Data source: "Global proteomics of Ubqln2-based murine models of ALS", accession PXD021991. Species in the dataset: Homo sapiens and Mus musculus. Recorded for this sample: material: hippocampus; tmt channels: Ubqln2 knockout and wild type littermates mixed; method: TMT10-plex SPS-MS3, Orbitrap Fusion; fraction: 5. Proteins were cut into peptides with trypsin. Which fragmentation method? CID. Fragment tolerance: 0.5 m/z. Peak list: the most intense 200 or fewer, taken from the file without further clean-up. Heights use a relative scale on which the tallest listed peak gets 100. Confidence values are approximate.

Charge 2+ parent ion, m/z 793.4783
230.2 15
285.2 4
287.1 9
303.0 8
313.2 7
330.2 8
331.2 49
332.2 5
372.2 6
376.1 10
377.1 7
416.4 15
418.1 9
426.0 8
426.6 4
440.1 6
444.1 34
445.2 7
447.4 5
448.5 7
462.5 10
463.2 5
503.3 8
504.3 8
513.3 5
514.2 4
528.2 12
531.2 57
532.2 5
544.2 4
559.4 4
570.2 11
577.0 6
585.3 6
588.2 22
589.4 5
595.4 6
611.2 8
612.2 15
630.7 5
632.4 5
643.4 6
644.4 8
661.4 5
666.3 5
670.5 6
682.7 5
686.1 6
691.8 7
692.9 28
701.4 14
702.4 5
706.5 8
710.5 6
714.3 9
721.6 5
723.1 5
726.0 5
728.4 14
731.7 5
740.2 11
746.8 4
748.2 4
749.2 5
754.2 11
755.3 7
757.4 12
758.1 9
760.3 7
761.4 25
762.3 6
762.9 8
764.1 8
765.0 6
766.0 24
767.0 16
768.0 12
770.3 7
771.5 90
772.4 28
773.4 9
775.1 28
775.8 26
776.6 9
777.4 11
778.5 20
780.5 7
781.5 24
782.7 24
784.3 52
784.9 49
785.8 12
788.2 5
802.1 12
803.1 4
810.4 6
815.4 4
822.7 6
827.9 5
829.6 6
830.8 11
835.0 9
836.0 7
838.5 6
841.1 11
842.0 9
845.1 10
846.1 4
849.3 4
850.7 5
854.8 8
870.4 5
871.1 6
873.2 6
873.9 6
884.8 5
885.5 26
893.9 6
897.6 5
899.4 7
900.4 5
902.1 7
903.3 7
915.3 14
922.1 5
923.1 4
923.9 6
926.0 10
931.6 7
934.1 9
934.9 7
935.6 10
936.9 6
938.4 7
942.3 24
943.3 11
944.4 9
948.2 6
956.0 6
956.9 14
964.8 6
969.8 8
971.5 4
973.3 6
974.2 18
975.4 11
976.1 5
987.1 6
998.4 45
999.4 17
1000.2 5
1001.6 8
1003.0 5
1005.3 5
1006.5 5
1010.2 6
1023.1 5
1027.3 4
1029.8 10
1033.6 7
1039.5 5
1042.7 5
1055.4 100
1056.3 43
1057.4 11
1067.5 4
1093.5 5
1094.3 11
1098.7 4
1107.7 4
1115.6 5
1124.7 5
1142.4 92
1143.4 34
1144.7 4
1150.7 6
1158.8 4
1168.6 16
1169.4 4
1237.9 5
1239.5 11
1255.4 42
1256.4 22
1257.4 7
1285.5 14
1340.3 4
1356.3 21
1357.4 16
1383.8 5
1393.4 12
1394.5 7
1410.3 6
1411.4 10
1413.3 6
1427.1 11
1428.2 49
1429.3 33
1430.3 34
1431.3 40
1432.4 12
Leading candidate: [TMT6plex]-TLSGPVTGLLATAR (prob. 0.99)
Elemental formula: C67[13C]4H125N18[15N]O21; Theoretical neutral mass: 1584.9402 Da; Mass error: +1.2 ppm; Intensity explained: 30%; Cleavages seen: 8 of 13; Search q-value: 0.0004; Precursor neutral mass: 1584.942 Da; Order not fixed by the main ion series: P5-T7, T12-R14
Peaks accounted for:
303.0: a1
331.2: b1
418.1: y4
426.0: b2-H2O
444.1: b2
445.2: b2 isotope
528.2: y11++
531.2: y5 or b3
570.2: b4-H2O
588.2: b4
644.4: y6
701.4: y7
702.4: y7 isotope
885.5: b7
942.3: b8
943.3: b8 isotope
998.4: y10
999.4: y10 isotope
1055.4: y11
1056.3: y11 isotope
1142.4: y12
1143.4: y12 isotope
1168.6: b10
1169.4: b10 isotope
1239.5: b11
1255.4: y13
1256.4: y13 isotope